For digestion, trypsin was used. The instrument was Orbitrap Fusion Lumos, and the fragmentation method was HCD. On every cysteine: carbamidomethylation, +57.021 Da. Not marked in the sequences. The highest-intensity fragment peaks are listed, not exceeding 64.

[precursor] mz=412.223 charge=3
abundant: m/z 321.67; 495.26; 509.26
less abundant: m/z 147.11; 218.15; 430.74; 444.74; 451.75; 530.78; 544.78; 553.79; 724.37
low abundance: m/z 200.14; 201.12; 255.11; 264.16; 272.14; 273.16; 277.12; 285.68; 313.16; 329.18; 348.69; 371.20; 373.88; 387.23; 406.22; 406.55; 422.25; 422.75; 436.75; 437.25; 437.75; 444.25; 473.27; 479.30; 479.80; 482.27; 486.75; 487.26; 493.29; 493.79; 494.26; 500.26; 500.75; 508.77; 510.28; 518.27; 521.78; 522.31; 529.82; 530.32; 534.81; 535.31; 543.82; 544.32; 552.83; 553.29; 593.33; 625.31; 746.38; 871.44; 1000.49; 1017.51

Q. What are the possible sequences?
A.
#1 DRVRDVFEAK, probability 99%

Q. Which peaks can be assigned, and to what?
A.
ion	m/z
y1	147.11
y2-H2O	200.14
y2-NH3	201.12
y2	218.15
b2-NH3	255.11
b4 2+	264.16
b2	272.14
int. FE	277.12
b5-NH3 2+	313.16
b5 2+	321.67
y3-H2O	329.18
b3	371.20
y9 3+	373.88
p-H2O 3+	406.22
p-NH3 3+	406.55
b7 2+	444.74
y8 2+	482.27
y4	494.26
b8-H2O 2+	500.26
b8-NH3 2+	500.75
b8 2+	509.26
b4-NH3	510.28
b9 2+	544.78
y5	593.33
b5-NH3	625.31
b6-NH3	724.37
b7-NH3	871.44
b8-NH3	1000.49
b8	1017.51